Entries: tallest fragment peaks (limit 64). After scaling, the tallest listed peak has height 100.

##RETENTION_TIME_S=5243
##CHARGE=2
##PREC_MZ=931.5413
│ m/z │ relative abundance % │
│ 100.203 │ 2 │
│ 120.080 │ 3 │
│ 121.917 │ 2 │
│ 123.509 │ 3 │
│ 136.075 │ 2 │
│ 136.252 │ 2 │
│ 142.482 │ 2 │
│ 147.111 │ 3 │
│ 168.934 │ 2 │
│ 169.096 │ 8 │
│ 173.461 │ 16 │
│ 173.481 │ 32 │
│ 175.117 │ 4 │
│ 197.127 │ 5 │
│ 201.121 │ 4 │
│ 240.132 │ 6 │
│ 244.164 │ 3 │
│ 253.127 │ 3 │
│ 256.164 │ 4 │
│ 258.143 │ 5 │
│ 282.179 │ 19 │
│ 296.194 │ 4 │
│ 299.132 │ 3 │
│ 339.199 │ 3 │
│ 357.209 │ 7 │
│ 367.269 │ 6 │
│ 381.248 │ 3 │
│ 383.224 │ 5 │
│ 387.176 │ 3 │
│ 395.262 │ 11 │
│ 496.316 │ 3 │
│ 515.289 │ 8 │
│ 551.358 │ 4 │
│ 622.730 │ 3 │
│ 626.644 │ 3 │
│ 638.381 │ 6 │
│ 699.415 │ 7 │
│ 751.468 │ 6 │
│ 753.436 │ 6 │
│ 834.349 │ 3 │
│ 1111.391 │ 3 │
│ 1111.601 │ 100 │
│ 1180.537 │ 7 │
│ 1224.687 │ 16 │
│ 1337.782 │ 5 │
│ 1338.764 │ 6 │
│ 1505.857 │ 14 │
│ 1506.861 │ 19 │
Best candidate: VGVTPALLPSVEALPVGSR - high, 90%
Precursor error: +0.4 ppm | Intensity explained: 69% | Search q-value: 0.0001 | Observed mass: 1861.068 Da
Fragment annotation:
* 169.096 = internal PA
* 175.117 = y1
* 197.127 = internal PV
* 201.121 = internal VT
* 240.132 = internal GVT-H2O
* 256.164 = b3
* 258.143 = internal GVT
* 282.179 = internal PAL
* 339.199 = b4-H2O
* 357.209 = b4
* 381.248 = internal ALPV
* 383.224 = internal TPAL
* 395.262 = internal PALL
* 515.289 = y5
* 638.381 = b7
* 699.415 = y7
* 751.468 = b8
* 753.436 = y15 2+
* 1111.601 = y11
* 1224.687 = y12
* 1337.782 = y13
* 1505.857 = y15
* 1506.861 = y15 M+1

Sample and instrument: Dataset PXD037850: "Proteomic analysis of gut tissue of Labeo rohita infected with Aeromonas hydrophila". The sample was taken from Labeo rohita. Sample conditions: material: intestine tissue; treatment: vehicle (PBS injection); time: 48 hours post infection. Digestion of the proteins employed trypsin. Instrument: Orbitrap Fusion (fragmentation by HCD).